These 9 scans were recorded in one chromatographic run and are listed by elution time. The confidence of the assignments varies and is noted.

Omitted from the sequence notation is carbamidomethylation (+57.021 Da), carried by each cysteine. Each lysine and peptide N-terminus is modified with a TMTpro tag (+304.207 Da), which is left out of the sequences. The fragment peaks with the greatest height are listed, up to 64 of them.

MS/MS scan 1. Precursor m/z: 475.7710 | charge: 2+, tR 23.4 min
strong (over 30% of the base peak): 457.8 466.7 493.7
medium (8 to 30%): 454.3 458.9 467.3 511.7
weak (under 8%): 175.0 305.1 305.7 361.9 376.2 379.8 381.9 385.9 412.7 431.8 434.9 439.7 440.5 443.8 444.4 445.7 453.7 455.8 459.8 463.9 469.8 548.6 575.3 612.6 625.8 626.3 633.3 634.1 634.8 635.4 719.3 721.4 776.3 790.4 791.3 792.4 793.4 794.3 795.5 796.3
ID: unassigned

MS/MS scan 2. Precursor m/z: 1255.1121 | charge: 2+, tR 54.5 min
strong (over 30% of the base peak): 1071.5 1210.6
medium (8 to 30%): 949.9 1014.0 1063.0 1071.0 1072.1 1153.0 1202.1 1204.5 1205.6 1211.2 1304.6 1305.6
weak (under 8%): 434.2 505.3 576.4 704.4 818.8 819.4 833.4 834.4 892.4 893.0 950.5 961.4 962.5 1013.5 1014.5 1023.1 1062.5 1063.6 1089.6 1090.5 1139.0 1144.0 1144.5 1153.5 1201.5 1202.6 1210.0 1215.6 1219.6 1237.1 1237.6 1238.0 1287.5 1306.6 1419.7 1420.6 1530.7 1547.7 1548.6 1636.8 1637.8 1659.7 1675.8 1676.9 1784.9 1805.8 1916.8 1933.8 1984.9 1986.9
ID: not identified

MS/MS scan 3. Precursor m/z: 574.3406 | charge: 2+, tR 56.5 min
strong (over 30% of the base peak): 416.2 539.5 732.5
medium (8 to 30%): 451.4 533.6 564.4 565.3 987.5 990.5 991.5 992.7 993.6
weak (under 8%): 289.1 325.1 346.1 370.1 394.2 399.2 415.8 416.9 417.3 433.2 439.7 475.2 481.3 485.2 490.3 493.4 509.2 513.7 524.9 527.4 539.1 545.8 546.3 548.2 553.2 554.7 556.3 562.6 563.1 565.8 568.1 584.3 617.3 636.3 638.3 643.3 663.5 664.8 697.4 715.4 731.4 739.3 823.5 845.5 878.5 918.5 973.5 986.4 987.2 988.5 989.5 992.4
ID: QLADLGAR
How sure: likely
Alternatives: -
Fragment matches:
732.5 → b4
416.2 → y4
565.3 → parent-H2O^2
845.5 → b5
433.2 → b1
973.5 → b7
697.4 → y7-H2O
584.3 → y6-H2O
546.3 → b2
617.3 → b3

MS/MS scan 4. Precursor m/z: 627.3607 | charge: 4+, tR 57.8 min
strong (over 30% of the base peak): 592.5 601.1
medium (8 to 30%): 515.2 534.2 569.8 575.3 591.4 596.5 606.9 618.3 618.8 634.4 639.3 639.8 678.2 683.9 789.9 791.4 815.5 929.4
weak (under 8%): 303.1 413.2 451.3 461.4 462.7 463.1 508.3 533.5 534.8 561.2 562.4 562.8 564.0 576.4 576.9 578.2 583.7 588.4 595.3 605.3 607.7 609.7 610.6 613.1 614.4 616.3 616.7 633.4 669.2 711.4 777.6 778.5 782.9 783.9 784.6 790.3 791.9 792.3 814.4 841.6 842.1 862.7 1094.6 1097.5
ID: unidentified

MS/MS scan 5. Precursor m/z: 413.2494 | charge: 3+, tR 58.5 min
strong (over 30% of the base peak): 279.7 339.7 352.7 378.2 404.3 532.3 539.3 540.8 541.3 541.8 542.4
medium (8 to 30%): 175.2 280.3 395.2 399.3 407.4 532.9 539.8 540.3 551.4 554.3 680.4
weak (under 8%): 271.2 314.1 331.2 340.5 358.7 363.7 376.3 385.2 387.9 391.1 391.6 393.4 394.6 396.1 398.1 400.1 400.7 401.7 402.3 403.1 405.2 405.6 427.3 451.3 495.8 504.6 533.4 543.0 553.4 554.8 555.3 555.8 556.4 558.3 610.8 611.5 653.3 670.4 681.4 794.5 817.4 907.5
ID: VFENLRR
How sure: probable
Alternatives: -
Monoisotopic mass: 1236.7263 Da
Species: Streptomyces formicae
Fragment matches:
279.7 → y4^2
532.3 → b6^2
404.3 → b1
680.4 → b3
407.4 → parent-H2O^3
551.4 → b2
175.2 → y1
681.4 → b3 iso1
558.3 → y4
331.2 → y2
376.3 → a1
405.2 → b1 iso1
794.5 → b4
907.5 → b5

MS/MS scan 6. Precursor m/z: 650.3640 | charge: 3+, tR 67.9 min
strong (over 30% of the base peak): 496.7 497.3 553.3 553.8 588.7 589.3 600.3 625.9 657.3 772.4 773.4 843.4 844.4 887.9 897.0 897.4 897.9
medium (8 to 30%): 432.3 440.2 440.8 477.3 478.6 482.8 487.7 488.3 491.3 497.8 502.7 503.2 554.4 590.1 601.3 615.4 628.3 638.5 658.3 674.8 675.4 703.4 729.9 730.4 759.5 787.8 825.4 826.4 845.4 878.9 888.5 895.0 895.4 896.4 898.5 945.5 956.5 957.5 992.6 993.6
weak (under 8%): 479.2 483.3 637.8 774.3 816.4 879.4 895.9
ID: ADVLIEGYRPGVAER
How sure: possible
Alternatives: -
Fragment matches:
887.9 → b14^2
502.7 → y9^2
628.3 → y6
703.4 → b4
491.3 → b2
945.5 → b6
787.8 → b12^2 or y14^2
816.4 → b5

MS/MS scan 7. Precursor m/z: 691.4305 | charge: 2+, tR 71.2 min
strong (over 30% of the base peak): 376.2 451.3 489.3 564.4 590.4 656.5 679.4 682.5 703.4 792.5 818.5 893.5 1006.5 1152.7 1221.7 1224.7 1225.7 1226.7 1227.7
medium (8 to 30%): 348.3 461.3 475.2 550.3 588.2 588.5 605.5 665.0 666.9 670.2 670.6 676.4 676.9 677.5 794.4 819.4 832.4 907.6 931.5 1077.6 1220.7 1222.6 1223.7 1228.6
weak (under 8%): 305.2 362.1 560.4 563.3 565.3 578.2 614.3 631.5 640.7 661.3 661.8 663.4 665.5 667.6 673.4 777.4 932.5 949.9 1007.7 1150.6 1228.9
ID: AIVDDLK
How sure: probable
Alternatives: -
Monoisotopic mass: 1380.8474 Da
Species: Streptomyces formicae
Fragment matches:
564.4 → y2
818.5 → b5
679.4 → y3
451.3 → y1
703.4 → b4
893.5 → y5
1006.5 → y6
682.5 → parent-H2O^2
489.3 → b2
376.2 → b1
931.5 → b6
794.4 → y4
819.4 → b5 iso1
588.5 → b3
461.3 → a2
348.3 → a1
560.4 → a3
565.3 → y2 iso1
777.4 → y4-NH3
932.5 → b6 iso1
1007.7 → y6 iso1

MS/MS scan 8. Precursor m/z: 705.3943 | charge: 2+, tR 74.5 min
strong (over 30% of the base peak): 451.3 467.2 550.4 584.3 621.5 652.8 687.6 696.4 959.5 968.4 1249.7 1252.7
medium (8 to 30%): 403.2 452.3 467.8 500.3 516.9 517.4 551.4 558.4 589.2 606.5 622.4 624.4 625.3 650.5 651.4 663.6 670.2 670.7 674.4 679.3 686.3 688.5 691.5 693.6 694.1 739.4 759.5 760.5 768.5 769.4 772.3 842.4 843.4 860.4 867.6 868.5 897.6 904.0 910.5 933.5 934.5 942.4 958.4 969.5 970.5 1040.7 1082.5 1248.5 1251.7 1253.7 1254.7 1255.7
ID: no confident match

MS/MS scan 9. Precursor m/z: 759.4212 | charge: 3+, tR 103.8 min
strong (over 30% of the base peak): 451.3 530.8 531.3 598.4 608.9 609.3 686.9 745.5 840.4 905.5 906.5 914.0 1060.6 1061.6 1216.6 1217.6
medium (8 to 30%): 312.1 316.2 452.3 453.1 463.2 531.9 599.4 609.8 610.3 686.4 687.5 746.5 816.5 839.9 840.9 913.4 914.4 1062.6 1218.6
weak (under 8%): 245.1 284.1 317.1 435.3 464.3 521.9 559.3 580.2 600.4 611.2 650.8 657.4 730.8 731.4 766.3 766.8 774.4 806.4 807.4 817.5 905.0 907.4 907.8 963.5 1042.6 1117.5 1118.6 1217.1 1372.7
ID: no peptide assigned

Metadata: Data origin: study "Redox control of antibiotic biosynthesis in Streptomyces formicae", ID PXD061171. The sample originates from Streptomyces formicae. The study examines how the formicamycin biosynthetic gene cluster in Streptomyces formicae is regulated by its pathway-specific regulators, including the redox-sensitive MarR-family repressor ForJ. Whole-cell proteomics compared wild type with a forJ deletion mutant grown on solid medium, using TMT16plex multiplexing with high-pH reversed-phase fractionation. Sample details: material: whole-cell biomass; medium: SFM agar; time: 5 days growth. Proteins were digested with trypsin. The peptide ions were fragmented by CID; the mass spectrometer was Orbitrap Eclipse. MS2 resolution: low (0.5 m/z tolerance).